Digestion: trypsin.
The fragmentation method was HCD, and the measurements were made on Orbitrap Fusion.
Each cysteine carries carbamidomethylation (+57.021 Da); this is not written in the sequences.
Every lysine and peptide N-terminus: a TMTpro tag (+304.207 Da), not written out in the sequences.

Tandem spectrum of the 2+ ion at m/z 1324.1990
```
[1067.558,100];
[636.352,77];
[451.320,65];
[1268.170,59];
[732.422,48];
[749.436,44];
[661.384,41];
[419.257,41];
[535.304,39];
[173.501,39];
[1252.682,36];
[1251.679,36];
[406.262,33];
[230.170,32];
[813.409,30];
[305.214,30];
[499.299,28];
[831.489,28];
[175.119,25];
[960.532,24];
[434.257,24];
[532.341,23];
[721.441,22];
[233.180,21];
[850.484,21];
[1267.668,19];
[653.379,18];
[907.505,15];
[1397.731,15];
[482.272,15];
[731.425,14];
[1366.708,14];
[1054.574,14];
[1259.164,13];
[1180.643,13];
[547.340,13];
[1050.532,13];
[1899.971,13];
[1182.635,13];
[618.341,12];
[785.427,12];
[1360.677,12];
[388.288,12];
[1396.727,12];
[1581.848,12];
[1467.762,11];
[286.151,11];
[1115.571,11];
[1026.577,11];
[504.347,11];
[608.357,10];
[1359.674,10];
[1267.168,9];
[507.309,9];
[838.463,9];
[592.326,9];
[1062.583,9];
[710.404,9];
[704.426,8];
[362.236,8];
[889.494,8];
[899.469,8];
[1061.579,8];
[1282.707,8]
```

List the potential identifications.
TETITGFQVDAIPANGQTPVQR (near certain, 99%)

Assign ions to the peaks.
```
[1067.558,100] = y10+;
[636.352,77] = b3+;
[451.320,65] = n/a;
[1268.170,59] = n/a;
[732.422,48] = n/a;
[749.436,44] = b4+;
[661.384,41] = n/a;
[419.257,41] = n/a;
[535.304,39] = b2+;
[173.501,39] = n/a;
[1252.682,36] = y12+ isotope;
[1251.679,36] = y12+;
[406.262,33] = b1+;
[230.170,32] = n/a;
[813.409,30] = n/a;
[305.214,30] = intact tag;
[499.299,28] = y4+;
[831.489,28] = n/a;
[175.119,25] = y1+;
[960.532,24] = n/a;
[434.257,24] = n/a;
[532.341,23] = n/a;
[721.441,22] = a4+;
[233.180,21] = n/a;
[850.484,21] = b5+;
[1267.668,19] = n/a;
[653.379,18] = n/a;
[907.505,15] = b6+;
[1397.731,15] = b10+ isotope;
[482.272,15] = y4-NH3+;
[731.425,14] = b4-H2O+;
[1366.708,14] = y13+;
[1054.574,14] = b7+;
[1259.164,13] = n/a;
[1180.643,13] = y11+;
[547.340,13] = n/a;
[1050.532,13] = y10-NH3+;
[1899.971,13] = n/a;
[1182.635,13] = b8+;
[618.341,12] = b3-H2O+;
[785.427,12] = y7+;
[1360.677,12] = n/a;
[388.288,12] = n/a;
[1396.727,12] = b10+;
[1581.848,12] = n/a;
[1467.762,11] = b11+;
[286.151,11] = y2-NH3+;
[1115.571,11] = n/a;
[1026.577,11] = a7+;
[504.347,11] = n/a;
[608.357,10] = a3+;
[1359.674,10] = n/a;
[1267.168,9] = n/a;
[507.309,9] = a2+;
[838.463,9] = n/a;
[592.326,9] = n/a;
[1062.583,9] = n/a;
[710.404,9] = n/a;
[704.426,8] = n/a;
[362.236,8] = n/a;
[889.494,8] = b6-H2O+;
[899.469,8] = y8+;
[1061.579,8] = n/a;
[1282.707,8] = n/a
```